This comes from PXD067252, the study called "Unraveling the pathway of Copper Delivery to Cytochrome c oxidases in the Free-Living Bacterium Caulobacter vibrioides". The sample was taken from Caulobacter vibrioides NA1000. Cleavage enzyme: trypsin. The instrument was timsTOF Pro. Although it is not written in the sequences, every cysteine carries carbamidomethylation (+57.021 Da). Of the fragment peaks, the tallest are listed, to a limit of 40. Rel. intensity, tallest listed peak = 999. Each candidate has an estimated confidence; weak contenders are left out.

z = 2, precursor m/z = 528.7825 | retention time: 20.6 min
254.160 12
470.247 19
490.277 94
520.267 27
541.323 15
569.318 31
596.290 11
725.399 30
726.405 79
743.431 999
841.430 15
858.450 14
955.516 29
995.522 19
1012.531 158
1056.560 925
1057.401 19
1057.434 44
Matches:
  TPDPRPFAR 0.99
Chemical formula: C47H73N15O13
Calculated mass: 1055.5512 Da
Precursor mass error: -0.7 ppm
Explained intensity: 88%
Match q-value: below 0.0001
Protein: Riboflavin biosynthesis protein RibD (CCNA_00929, A0A0H3C5Y7)
Residues: 230-238
Measured neutral mass: 1055.550 Da
Assigned peaks:
int PR: 254.16
y_4: 490.28
parent-NH3(2+): 520.27
int PRPFA: 569.32
y_6-NH3: 726.41
y_6: 743.43
y_7-NH3: 841.43
y_7: 858.45
y_8: 955.52
parent: 1056.56